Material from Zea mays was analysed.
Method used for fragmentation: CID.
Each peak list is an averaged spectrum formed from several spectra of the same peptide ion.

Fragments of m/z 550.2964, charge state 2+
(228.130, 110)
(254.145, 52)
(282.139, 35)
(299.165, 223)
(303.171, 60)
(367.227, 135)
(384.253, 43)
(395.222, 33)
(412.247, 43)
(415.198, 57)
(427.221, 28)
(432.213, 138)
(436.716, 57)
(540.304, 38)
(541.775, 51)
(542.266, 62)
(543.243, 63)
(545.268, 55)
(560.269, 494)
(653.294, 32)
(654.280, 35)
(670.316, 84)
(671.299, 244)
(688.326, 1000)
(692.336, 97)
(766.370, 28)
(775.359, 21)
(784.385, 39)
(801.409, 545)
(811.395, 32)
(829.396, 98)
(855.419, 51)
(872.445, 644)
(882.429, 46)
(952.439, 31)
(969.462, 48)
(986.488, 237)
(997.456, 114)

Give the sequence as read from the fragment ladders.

The precursor has m/z 550.2964 and charge 2+, which gives a neutral mass of 1098.578 Da.

y ladder, starting at 19.018 for water plus a proton, read from the C-terminus:
y? 303.171: +284.153 = a gap consistent with Q + R
y? 432.213: +129.042 = E
y? 560.269: +128.056 = Q
y? 688.326: +128.057 = Q
y? 801.409: +113.083 = L/I
y? 872.445: +71.036 = A
y? 986.488: +114.043 = N
Interval from the last y ion to the full peptide (MH+): 113.10 = L/I

b series | from N-terminus | start H+ (1.007):
b2 228.130: +227.123 = a gap consistent with A + R, or L/I + N, or Q + V
b3 299.165: +71.035 = A
b4 412.247: +113.082 = L/I
b5 540.304: +128.057 = Q

That gives LNALQQE(284.153 Da); these steps do not settle the rest. Mass does not tell L from I, so L stands for either.

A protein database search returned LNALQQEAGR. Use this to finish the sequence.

284.153 Da is AGR, whose residues add up to 284.160.
Its calculated mass is 1098.578 Da, and the precursor gives 1098.578.

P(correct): 99%
Peak labels:
688.33 y6
872.45 y8
801.41 y7
560.27 y5
671.30 y6-NH3
986.49 y9
299.17 b3
432.21 y4
228.13 b2
670.32 y6-H2O
543.24 y5-NH3
542.27 y5-H2O
303.17 y3
541.78 precursor-NH3++
855.42 y8-NH3
969.46 y9-NH3
384.25 a4
412.25 b4
784.39 y7-NH3
540.30 b5
282.14 b3-NH3
395.22 b4-NH3
427.22 internal-NALQ